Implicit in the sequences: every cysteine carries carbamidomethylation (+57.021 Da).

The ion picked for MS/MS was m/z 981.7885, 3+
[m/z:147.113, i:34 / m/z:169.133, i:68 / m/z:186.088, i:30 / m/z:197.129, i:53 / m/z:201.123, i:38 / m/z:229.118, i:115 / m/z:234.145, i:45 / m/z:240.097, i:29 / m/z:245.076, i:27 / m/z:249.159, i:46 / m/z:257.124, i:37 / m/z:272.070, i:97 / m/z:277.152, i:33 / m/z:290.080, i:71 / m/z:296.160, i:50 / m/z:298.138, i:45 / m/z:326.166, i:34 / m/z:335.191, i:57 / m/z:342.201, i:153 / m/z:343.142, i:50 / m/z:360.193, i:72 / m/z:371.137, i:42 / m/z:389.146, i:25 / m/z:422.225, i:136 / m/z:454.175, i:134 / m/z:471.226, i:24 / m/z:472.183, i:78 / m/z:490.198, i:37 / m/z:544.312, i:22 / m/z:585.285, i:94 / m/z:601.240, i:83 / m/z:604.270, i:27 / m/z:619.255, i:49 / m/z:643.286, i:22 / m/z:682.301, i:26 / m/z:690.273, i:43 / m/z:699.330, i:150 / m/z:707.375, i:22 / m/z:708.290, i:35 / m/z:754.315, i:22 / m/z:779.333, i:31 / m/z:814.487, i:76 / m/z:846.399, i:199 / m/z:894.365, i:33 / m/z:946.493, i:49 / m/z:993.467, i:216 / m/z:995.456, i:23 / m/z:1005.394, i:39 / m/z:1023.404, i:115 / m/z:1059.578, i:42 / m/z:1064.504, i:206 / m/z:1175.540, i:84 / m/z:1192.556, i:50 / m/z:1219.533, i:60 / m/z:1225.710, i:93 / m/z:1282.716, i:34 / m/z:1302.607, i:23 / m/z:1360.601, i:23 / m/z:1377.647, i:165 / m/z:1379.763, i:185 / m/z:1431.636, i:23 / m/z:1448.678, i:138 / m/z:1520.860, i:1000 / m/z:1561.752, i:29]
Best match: ECVTFAADEPVYIAGQQAFFNYSTSK
Certainty: near certain
Not ruled out: -
Chemical formula: C133H191N31O43S | Monoisotopic mass: 2942.3433 Da | Matched intensity: 54% | Bonds covered: 20 of 25 | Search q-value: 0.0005 | Order taken from the database: E1-C2, F5-A7, P10-V11, G15-Q16
What each peak is:
147.113: y1
234.145: y2
335.191: y3
422.225: y4
585.285: y5
699.330: y6
846.399: y7
993.467: y8
1064.504: y9
1192.556: y10
1377.647: y12
1448.678: y13
1561.752: y14
290.080: b2
389.146: b3
490.198: b4
779.333: b7
894.365: b8
1023.404: b9
1219.533: b11
682.301: y6-NH3
1175.540: y10-NH3
1302.607: y11-H2O
1360.601: y12-NH3
1431.636: y13-NH3
272.070: b2-H2O
371.137: b3-H2O
472.183: b4-H2O
619.255: b5-H2O
1005.394: b9-H2O
169.133: int. PV-CO
186.088: int. GQ
197.129: int. PV
201.123: int. VT
245.076: int. DE
249.159: int. YI-CO
257.124: int. QQ
277.152: int. YI
360.193: int. PVY
544.312: int. PVYIA

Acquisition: Sample from Cricetulus griseus. The study asks why mutant Chinese hamster ovary cells (CHO-MG) take up less polyamine and resist the polyamine synthesis inhibitor MGBG. Label-free membrane proteomics compared four biological replicates each of wild-type CHO and CHO-MG cells, alongside genome sequencing and knockdown or complementation of ATP13A3. Sample conditions: strain: CHO cells; material: cells; extract: membrane fraction. For digestion, trypsin was used. For these measurements the instrument was Q Exactive HF. Multiply charged fragments may be listed at their singly charged m/z, since the data were charge-deconvoluted.